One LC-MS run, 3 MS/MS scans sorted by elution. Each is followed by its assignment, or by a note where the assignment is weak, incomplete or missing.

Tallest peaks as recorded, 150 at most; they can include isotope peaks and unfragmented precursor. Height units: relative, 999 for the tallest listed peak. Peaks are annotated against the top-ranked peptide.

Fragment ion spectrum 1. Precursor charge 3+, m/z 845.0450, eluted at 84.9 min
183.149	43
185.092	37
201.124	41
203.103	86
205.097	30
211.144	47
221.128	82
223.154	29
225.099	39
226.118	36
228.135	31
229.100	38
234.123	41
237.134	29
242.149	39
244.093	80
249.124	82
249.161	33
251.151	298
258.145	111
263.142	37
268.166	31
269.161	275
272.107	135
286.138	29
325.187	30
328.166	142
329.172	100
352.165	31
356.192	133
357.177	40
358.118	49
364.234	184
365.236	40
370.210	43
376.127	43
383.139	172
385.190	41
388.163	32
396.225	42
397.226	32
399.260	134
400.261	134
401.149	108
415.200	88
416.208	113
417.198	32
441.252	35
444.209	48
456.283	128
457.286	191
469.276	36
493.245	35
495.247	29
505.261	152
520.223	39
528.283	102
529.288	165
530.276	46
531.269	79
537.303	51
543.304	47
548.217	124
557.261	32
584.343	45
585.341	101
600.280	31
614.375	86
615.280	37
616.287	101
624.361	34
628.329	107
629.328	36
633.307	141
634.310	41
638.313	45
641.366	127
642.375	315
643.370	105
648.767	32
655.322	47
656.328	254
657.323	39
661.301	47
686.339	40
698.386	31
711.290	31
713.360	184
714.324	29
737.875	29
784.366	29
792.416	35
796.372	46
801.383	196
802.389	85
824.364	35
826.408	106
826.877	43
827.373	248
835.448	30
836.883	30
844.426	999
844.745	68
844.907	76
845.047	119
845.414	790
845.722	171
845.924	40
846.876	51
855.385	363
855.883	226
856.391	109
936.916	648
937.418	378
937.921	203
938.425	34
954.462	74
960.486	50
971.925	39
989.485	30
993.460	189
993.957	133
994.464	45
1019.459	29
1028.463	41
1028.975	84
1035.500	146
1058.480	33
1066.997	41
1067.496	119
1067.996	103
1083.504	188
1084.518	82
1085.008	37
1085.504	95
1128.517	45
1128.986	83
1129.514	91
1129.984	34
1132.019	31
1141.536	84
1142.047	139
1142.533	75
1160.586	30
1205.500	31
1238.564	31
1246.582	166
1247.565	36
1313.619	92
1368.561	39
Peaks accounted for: 936.916 y16^2+, 937.418 y16^2+ isotope, 855.385 y15^2+, 855.883 y15^2+ isotope, 937.921 y16^2+ 2nd isotope, 993.460 y17^2+, 383.139 b3-H2O, 505.261 y4, 633.307 a5, 272.107 b2, 993.957 y17^2+ isotope, 548.217 b4, 845.047 precursor^3+, 258.145 y2-H2O, 856.391 y15^2+ 2nd isotope, 401.149 b3, 846.876 y15-NH3^2+, 661.301 b5, 796.372 a6, 994.464 y17^2+ 2nd isotope, 826.877 y14^2+, 1066.997 y18^2+, 634.310 a5 isotope, 520.223 a4, 824.364 b6, 938.425 y16^2+ 3rd isotope, 1058.480 y18-NH3^2+
Interpretation: C(+39.99)KEFIYGGC(+57.02)NGNLNRFDTQEK, low

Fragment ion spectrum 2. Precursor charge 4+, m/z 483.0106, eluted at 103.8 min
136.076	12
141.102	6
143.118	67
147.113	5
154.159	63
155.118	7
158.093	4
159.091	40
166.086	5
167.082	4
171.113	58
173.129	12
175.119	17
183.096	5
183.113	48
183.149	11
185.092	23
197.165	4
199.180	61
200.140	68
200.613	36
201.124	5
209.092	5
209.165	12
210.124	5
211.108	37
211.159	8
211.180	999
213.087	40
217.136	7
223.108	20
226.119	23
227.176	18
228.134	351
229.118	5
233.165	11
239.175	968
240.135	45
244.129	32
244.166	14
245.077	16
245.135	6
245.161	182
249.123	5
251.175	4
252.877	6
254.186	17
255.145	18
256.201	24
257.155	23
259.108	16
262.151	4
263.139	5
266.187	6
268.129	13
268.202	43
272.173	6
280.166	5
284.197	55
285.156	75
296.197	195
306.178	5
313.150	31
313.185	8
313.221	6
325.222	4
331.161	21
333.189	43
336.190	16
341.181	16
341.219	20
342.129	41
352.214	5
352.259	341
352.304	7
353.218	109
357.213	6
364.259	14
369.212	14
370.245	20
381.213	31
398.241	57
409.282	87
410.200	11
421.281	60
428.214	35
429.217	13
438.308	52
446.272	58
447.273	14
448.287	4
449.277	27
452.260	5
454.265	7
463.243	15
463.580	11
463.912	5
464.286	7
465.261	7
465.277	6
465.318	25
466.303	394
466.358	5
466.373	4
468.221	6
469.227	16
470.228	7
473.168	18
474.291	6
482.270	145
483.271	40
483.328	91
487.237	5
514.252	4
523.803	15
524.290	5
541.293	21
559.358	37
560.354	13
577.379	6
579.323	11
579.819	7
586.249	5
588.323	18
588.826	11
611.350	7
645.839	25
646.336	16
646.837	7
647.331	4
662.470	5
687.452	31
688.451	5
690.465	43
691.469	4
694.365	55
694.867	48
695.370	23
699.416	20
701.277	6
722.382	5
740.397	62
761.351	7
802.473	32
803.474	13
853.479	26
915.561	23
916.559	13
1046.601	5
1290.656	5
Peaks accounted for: 446.272 y4, 694.365 y12^2+, 694.867 y12^2+ isotope, 333.189 y3, 559.358 y5, 428.214 b4, 244.129 b2, 802.473 y7, 687.452 y6, 313.150 b3-H2O, 449.277 y8-H2O^2+, 645.839 y11^2+, 226.119 b2-H2O, 915.561 y8, 695.370 y12^2+ 2nd isotope, 331.161 b3, 541.293 b5, 588.323 y10^2+, 175.119 y1, 646.336 y11^2+ isotope, 523.803 y9^2+, 463.243 y12^3+, 447.273 y4 isotope, 429.217 b4 isotope, 916.559 y8 isotope, 803.474 y7 isotope, 588.826 y10^2+ isotope, 579.323 y10-H2O^2+, 463.580 y12^3+ isotope, 410.200 b4-H2O, 646.837 y11^2+ 2nd isotope, 579.819 y10-H2O^2+ isotope, 688.451 y6 isotope, 463.912 y12^3+ 2nd isotope, 1290.656 y11, 1046.601 y9, 166.086 b3^2+, 158.093 y1-NH3, 262.151 y2
Interpretation: DKSPIPDEMLDKLIASR with an M+1 precursor, fairly high

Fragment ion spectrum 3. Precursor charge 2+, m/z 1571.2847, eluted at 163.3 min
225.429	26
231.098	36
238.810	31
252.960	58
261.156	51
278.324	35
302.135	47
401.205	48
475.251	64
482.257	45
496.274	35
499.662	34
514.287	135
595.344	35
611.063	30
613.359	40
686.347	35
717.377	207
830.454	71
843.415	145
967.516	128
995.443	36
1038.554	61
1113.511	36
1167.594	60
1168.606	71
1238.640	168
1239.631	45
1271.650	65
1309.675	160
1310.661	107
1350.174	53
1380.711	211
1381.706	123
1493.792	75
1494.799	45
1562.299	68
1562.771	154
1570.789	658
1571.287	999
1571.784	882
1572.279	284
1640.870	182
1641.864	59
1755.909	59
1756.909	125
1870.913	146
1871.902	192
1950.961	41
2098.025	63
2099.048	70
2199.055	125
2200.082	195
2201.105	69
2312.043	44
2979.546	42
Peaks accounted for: 1571.287 precursor^2+ isotope, 1571.784 precursor^2+ 2nd isotope, 1570.789 precursor^2+, 1572.279 precursor^2+ 3rd isotope, 1380.711 y13, 717.377 y6, 1871.902 y17 isotope, 1640.870 y15, 1238.640 y11, 1309.675 y12, 1870.913 y17, 843.415 b8, 514.287 b5, 967.516 y8, 2199.055 y20, 1756.909 y16 isotope, 1381.706 y13 isotope, 1493.792 y14, 1168.606 y10 isotope, 830.454 y7, 1562.299 precursor-NH3^2+, 475.251 y4, 2098.025 y19, 1038.554 y9, 1167.594 y10, 1755.909 y16, 1641.864 y15 isotope, 261.156 y2, 401.205 internal-TEAV, 302.135 internal-TEA, 1494.799 y14 isotope, 613.359 b6, 231.098 internal-TE, 496.274 b5-H2O, 595.344 b6-H2O
Interpretation: VLTEAVDDVTNIDDFLAAAEAHILEDVNK with an M+1 precursor, medium; VLTEAVDDVTN(+0.98)IDDFLAAAEAHILEDVNK, very low
A deamidated peptide is hard to tell from a heavier isotope of the unmodified one.

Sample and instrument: Taxon: Nematostella vectensis. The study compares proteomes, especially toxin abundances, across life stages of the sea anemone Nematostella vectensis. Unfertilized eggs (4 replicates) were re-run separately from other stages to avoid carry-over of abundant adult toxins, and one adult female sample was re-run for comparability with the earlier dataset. Digestion enzyme: trypsin. MS2 spectra: HCD, acquired on Q Exactive.